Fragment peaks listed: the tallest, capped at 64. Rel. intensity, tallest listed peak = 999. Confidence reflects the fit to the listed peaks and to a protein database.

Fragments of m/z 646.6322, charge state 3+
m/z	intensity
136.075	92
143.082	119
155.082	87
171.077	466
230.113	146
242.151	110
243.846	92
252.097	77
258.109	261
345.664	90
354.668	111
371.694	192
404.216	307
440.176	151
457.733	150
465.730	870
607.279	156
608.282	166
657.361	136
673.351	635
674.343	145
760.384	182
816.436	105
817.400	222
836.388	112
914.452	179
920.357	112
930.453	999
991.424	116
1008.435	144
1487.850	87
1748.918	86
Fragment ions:
- 930.45: y10
- 465.73: y10^2+
- 673.35: y7
- 171.08: int(P(ox)G)
- 404.22: y4
- 258.11: int(P(ox)GS)
- 817.40: y9
- 371.69: y8-H2O^2+
- 760.38: y8
- 440.18: b5
- 230.11: int(TGA)
- 1008.44: b12
- 143.08: int(P(ox)G-CO)
- 242.15: y2-H2O
- 155.08: int(GP)
- 252.10: b3-H2O
Candidate peptides:
1. DGPP(ox)GPAGNTGAP(ox)GSP(ox)GVSGP(ox)K (40%)
Precursor neutral mass: 1936.875 Da

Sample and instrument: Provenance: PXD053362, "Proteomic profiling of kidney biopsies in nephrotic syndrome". The sample originates from Homo sapiens. Sample details: material: laser-microdissected kidney biopsy tissue (FFPE); clinical group: idiopathic nephrotic syndrome. Digestion protease: trypsin. MS/MS on Orbitrap Exploris 480, fragmentation by HCD.